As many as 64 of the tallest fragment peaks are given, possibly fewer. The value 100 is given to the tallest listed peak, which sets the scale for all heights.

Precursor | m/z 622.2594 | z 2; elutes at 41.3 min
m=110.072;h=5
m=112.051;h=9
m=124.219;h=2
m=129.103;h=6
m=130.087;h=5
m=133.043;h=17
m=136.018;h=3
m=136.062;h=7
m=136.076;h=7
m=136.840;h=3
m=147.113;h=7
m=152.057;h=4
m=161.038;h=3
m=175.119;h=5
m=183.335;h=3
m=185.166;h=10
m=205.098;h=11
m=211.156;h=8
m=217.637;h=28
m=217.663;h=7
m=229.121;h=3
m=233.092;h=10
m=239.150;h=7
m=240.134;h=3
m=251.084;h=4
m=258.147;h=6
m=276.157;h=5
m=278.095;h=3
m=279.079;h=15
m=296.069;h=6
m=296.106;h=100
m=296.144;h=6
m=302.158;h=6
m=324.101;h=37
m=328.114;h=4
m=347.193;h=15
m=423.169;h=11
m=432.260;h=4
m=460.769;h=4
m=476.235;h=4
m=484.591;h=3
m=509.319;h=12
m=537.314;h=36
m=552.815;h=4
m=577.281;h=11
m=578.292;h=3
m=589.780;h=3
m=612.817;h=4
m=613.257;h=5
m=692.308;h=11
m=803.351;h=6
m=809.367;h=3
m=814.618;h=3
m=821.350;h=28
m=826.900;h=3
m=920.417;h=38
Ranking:
1. C(cam)YVEDTEAEK (high, 99%)
Mods: carbamidomethylation on C1
Chemical formula: C51H78N12O22S
Monoisotopic mass: 1242.5074 Da
Protein: TPR and ankyrin repeat-containing protein 1 (TRANK1, O15050)
Protein positions: 951-960
Order not shown by the fragments: C1-Y2
Peak annotations: a2 = 296.106, y8 = 920.417, b2 = 324.101, y7 = 821.350, a1 = 133.043, y3 = 347.193, y6 = 692.308, b3 = 423.169, y5 = 577.281, y1 = 147.113, Imm-Y = 136.076, y1-H2O = 129.103, y7-H2O = 803.351, y2-H2O = 258.147, prec-H2O^2+ = 613.257, y2 = 276.157, y1-NH3 = 130.087, y4 = 476.235

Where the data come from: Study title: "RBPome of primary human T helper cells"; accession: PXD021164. Species sampled: Homo sapiens. Digestion: trypsin. Data were collected with HCD fragmentation on Q Exactive HF.